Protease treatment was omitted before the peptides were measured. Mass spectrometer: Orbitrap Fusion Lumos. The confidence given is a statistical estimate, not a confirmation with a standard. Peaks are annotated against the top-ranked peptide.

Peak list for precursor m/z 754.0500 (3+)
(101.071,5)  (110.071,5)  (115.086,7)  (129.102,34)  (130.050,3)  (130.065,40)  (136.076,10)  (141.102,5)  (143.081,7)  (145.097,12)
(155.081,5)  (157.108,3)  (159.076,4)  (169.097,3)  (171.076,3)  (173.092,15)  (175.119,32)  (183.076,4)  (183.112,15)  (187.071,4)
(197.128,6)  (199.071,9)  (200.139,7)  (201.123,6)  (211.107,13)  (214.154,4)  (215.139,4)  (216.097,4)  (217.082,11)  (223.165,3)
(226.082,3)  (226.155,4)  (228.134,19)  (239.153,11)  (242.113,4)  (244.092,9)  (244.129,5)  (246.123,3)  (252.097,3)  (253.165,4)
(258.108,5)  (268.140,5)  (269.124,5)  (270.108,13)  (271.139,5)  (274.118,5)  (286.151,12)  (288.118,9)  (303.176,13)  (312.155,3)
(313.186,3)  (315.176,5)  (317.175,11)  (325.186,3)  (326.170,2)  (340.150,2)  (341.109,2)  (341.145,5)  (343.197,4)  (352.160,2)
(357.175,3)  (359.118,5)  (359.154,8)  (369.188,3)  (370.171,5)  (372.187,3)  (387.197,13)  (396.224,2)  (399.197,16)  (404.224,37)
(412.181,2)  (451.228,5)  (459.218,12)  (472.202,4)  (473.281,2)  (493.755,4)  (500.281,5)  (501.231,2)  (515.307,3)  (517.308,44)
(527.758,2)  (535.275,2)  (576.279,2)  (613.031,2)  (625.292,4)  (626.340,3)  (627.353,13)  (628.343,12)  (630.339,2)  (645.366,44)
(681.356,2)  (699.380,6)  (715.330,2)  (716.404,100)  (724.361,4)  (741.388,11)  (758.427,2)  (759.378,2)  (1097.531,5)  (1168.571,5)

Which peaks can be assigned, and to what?
175.119 y1 +R | 303.176 y2 +Q | 404.224 y3 +T | 517.308 y4 +I | 645.366 y5 +Q | 716.404 y6 +A | 228.134 b2 +LN | 357.175 b3 +E | 472.202 b4 +D | 741.388 b6 +LR | 157.108 y1-H2O | 286.151 y2-NH3 | 387.197 y3-NH3 | 500.281 y4-NH3 | 627.353 y5-H2O | 628.343 y5-NH3 | 699.380 y6-NH3 | 211.107 b2-NH3 | 340.150 b3-NH3 | 724.361 b6-NH3 | 1097.531 b9-H2O | 1168.571 b10-H2O | 200.139 a2 | 115.086 internal AA-CO | 143.081 internal AA | 145.097 internal TA-CO | 155.081 internal TA-H2O | 159.076 internal AD-CO | 173.092 internal TA | 187.071 internal AD | 197.128 internal IT-H2O | 199.071 internal DT-H2O | 215.139 internal IT | 216.097 internal NE-CO | 217.082 internal DT | 226.082 internal NE-H2O | 244.092 internal NE | 244.129 internal TAA | 246.123 internal SW-CO | 258.108 internal AAD | 270.108 internal ADT-H2O | 271.139 internal AAQ | 274.118 internal SW | 288.118 internal ADT | 313.186 internal AQI | 325.186 internal QIT-H2O | 341.109 internal NED-H2O | 343.197 internal QIT | 359.118 internal NED | 359.154 internal TAAD | 372.187 internal TAAQ | 101.071 immonium Q

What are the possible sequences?
LNEDLRSWTAADTAAQITQR
Confidence in the match: 0.99

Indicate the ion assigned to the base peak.
That peak, m/z 716.404, is y6: the last 6 residues (AQITQR), charge 1+.

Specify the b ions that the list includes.
b2, b3, b4 and b6.

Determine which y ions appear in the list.
y1, y2, y3, y4, y5 and y6.

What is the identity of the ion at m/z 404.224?
The m/z 404.224 peak is y3, meaning the last 3 residues (TQR), charge 1+.